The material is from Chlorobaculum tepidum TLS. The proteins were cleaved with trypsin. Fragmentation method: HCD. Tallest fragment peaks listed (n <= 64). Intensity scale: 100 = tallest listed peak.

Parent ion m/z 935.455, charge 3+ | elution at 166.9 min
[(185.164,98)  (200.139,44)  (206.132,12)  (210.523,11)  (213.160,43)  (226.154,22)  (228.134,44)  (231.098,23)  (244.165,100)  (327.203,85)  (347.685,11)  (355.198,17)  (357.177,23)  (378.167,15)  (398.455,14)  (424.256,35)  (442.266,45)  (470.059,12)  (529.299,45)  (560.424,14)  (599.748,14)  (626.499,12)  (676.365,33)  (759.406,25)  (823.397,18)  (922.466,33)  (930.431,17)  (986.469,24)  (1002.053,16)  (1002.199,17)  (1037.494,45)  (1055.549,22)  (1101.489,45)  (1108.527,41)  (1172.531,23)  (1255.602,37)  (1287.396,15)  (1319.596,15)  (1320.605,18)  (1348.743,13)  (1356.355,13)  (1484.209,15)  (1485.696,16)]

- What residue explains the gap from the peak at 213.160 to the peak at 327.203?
  The separation is 114.043, consistent with asparagine (N) at residue mass 114.043.

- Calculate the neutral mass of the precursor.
  It is 2803.343 Da, since (m/z − 1.00728) × 3 gives that value.

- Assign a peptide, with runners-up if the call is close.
  VINLEDGKWSLTEFADYM(ox)FSPTPK
Assignment confidence: 0.99

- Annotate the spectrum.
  [(185.164, "a2"), (200.139, "int(IN-CO)"), (213.160, "b2"), (226.154, "y2-H2O"), (228.134, "int(IN)"), (231.098, "int(TE)"), (244.165, "y2"), (327.203, "b3"), (357.177, "int(NLE)"), (378.167, "int(TEF)"), (424.256, "y4-H2O"), (442.266, "y4"), (529.299, "y5"), (676.365, "y6"), (759.406, "y7-CH4SO"), (823.397, "y7"), (922.466, "y8-CH4SO"), (986.469, "y8"), (1037.494, "y9-CH4SO"), (1055.549, "b9"), (1101.489, "y9"), (1108.527, "y10-CH4SO"), (1172.531, "y10"), (1255.602, "y11-CH4SO"), (1319.596, "y11"), (1320.605, "b23-H2O++"), (1485.696, "y13-CH4SO")]